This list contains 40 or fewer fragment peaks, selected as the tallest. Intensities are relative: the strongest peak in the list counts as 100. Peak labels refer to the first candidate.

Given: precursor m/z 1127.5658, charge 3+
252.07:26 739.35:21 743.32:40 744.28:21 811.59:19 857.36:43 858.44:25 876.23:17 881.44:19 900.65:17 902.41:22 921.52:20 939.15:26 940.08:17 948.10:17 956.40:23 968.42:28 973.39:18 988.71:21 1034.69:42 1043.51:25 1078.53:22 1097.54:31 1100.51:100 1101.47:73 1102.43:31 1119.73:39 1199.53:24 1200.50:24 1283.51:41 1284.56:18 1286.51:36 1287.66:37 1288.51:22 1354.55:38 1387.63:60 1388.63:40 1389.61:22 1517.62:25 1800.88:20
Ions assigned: nothing assigned
Best match: unassigned
Neutral mass: 3379.676 Da

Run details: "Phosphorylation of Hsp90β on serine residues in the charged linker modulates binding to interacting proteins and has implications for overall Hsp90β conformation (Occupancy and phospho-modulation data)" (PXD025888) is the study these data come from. Sample source (organism): Homo sapiens. Instrument = Orbitrap Fusion. Fragment m/z values are accurate only to about 0.5.